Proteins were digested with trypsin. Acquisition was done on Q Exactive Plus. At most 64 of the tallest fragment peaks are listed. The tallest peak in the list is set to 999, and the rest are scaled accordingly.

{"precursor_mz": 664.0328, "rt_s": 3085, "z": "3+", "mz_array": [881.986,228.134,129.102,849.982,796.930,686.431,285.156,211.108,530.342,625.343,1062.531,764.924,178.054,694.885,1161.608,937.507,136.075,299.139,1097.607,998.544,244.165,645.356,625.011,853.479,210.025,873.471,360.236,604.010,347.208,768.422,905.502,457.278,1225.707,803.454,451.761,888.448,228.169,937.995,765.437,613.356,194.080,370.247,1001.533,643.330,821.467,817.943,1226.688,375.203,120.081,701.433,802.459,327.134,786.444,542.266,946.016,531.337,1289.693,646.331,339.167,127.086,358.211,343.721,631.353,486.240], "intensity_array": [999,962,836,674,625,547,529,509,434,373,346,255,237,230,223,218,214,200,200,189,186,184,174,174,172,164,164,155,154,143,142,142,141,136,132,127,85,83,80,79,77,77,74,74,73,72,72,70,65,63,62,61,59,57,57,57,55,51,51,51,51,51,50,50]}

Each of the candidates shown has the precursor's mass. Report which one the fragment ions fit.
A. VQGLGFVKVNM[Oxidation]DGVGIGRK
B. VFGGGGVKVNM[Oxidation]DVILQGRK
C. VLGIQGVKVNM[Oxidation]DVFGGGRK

A, i.e. VQGLGFVKVNM[Oxidation]DGVGIGRK. Series b and y, matched ions: 16 for A, 3 for B and 2 for C.

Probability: 0.99
Fragment assignments:
120.081,imm(F)
129.102,y1-H2O
211.108,b2-NH3
228.134,b2
228.169,internal-VK
285.156,b3
343.721,y7²⁺
360.236,y3
375.203,internal-GLGF
530.342,y5
613.356,y12-CH4SO²⁺
645.356,y12²⁺
686.431,y7
694.885,y13²⁺
768.422,y14²⁺
796.930,y15²⁺
849.982,y17-CH4SO²⁺
853.479,y16²⁺
873.471,y17-NH3²⁺
881.986,y17²⁺
937.507,y18-NH3²⁺
946.016,y18²⁺
998.544,y10-CH4SO
1062.531,y10
1097.607,y11-CH4SO
1161.608,y11
1225.707,y12-CH4SO
1289.693,y12